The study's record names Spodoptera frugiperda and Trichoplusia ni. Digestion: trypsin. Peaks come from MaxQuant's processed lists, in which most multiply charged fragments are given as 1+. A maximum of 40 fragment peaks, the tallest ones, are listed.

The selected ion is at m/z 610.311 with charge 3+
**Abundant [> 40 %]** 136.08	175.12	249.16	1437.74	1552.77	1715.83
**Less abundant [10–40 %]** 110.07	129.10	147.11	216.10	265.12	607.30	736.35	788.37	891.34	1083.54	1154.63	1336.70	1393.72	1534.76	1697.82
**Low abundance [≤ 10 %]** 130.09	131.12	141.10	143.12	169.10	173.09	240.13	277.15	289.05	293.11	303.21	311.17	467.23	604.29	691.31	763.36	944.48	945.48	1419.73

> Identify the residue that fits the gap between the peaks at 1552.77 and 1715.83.
The interval measures 163.06 and matches tyrosine (Y), residue mass 163.06.

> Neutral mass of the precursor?
Result 1827.911 Da; calc: (m/z − 1.00728) × 3.

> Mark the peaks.
175.12 (y1), 607.30 (y5), 736.35 (y6), 1083.54 (y9), 1336.70 (y11), 1437.74 (y12), 1552.77 (y13), 1715.83 (y14), 277.15 (b2), 1419.73 (y12-H2O), 1534.76 (y13-H2O), 1697.82 (y14-H2O), 249.16 (a2), 110.07 (imm H), 136.08 (imm Y)

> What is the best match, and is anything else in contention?
LYDTPRPLHETTTER (0.99)

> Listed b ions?
b2.

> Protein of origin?
Talin-1 (LOC118280010, A0A9R0F135, Spodoptera frugiperda), residues 3352 to 3366 (shared; other genes: 1).